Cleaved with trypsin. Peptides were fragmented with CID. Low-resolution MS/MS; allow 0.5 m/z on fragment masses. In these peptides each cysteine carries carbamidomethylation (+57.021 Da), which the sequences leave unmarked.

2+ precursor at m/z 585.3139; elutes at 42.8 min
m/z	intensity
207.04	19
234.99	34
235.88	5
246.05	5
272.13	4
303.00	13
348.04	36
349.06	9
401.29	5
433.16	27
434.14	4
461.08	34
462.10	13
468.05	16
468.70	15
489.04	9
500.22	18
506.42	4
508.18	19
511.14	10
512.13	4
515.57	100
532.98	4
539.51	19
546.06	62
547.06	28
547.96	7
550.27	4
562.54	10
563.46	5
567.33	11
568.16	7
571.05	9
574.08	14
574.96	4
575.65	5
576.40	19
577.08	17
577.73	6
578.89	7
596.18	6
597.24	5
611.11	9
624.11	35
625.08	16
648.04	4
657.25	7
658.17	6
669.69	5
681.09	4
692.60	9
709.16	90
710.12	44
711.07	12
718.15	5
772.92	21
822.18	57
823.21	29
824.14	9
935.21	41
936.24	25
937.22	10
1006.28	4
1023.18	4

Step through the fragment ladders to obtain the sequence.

The 2+ precursor at m/z 585.3139 corresponds to a neutral mass of 1168.613 Da.

y series (read from the C-terminus; start 19.018, water plus a proton):
y2 246.05: +227.03 = perhaps A + R, or K/Q + V, or L/I + N (order unknown)
y4 489.04: +242.99 = perhaps D + K/Q, or E + N, or G + W, or R + S (order unknown)
y5 546.06: +57.02 = G
y6 709.16: +163.10 = Y
y7 822.18: +113.02 = L/I
y8 935.21: +113.03 = L/I
Final y -> MH+: 234.41 = perhaps A + Y, or F + S, or H + P, or M(+15.99) + S (order unknown)

b series, N-terminal residue first, counted from a proton (1.007):
b2 234.99: +233.98 = perhaps A + Y, or F + S, or H + P, or M(+15.99) + S (order unknown)
b3 348.04: +113.05 = L/I
b4 461.08: +113.04 = L/I
b5 624.11: +163.03 = Y
b6 681.09: +56.98 = G
b 1023.18: +342.09 = perhaps R + W (order unknown)
Delta (MH+ - H2O - last b): 128.43 = K/Q

Given the precursor mass, the b ion at 1023.18 and the y ion at 246.05 break bonds that are 98.60 apart: V

Putting the steps together: [gap 233.98]LLYG[gap 242.99]V(K/Q). This is not a full sequence. L stands for leucine or isoleucine, which have the same mass.

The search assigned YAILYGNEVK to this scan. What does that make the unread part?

233.98: YA, 234.100 by calculation
242.99: NE, 243.086 by calculation
The peptide's calculated mass is 1168.613 Da.

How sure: firm, 99%
What each peak is: 246.05 y2+; 489.04 y4+; 546.06 y5+; 709.16 y6+; 822.18 y7+; 935.21 y8+; 468.05 y8++; 234.99 b2+; 348.04 b3+; 461.08 b4+; 624.11 b5+; 681.09 b6+; 1023.18 b9+; 207.04 a2+; 433.16 a4+; 596.18 a5+; 576.40 prec-H2O++; 462.10 b4+ isotope; 547.06 y5+ isotope; 625.08 b5+ isotope; 710.12 y6+ isotope; 823.21 y7+ isotope; 936.24 y8+ isotope